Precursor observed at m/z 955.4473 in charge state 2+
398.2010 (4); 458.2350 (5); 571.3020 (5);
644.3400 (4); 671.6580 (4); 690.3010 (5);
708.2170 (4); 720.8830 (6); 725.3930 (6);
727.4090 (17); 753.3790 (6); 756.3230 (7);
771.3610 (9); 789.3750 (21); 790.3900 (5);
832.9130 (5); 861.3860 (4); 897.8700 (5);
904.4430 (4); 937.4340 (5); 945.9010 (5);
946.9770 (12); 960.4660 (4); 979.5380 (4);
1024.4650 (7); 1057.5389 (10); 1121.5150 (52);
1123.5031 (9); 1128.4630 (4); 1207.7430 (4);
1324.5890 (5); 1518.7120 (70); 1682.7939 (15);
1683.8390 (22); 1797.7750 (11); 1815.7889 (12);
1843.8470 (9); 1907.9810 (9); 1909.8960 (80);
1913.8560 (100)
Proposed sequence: IYDPGGSVPSGEASAAFER (90%)
Modified residues: none
Elemental formula: C83H124N22O30
Theoretical neutral mass: 1908.8854 Da
Mass error: -2.8 ppm
Intensity explained: 44%
Backbone bonds with an ion: 5 of 18
Organism: Homo sapiens
Neutral mass: 1908.880 Da
Matched peaks:
937.4340 y9
1024.4650 y10
1121.5150 y11
1518.7120 y16
690.3010 b7
789.3750 b8
771.3610 b8-H2O
1909.8960 precursor
398.2010 internal PGGSV

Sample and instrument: The analysed material came from Homo sapiens. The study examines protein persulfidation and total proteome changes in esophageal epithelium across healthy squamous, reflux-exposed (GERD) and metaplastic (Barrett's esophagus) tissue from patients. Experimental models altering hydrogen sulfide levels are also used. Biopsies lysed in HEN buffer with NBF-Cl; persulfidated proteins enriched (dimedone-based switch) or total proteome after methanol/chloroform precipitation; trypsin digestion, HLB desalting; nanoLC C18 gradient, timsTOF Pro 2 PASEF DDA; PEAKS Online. Sample details: material: esophageal biopsy. Digestion: trypsin. Run on timsTOF Pro 2.